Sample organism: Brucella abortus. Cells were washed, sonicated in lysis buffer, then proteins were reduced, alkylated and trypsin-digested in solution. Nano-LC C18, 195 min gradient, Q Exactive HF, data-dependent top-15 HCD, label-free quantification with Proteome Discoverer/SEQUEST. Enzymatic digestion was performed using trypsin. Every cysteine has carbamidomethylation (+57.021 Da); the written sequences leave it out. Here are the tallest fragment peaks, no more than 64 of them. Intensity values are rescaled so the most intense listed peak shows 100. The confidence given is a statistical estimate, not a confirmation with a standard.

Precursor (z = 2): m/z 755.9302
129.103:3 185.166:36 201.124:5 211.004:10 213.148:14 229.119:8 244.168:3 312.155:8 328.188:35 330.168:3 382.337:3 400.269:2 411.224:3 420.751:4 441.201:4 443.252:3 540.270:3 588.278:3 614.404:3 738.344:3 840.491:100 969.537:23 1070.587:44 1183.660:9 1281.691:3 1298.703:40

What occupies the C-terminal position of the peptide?
K (lysine).

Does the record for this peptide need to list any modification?
None.

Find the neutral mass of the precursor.
Taking the proton mass 1.00728 off the m/z and then multiplying by 2 gives 1509.846 Da.

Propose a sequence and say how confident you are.
1) VIDLTEPETLRPK, high, 99%

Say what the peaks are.
244.168 is y2+; 400.269 is y3+; 614.404 is y5+; 840.491 is y7+; 420.751 is y7++; 969.537 is y8+; 1070.587 is y9+; 1183.660 is y10+; 1298.703 is y11+; 328.188 is b3+; 129.103 is y1-H2O+; 1281.691 is y11-NH3+; 185.166 is a2+; 201.124 is internal-ID-CO; 229.119 is internal-ID; 312.155 is internal-DLT-H2O; 330.168 is internal-DLT; 443.252 is internal-IDLT

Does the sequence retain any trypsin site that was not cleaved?
It has none.

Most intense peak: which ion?
The m/z 840.491 peak is y7+, meaning the last 7 residues (PETLRPK), charge 1+.

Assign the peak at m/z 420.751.
The ion y7++ accounts for m/z 420.751: the last 7 residues (PETLRPK), charge 2+.

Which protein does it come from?
Adenylosuccinate synthetase (purA, P0C115), residues 148 to 160.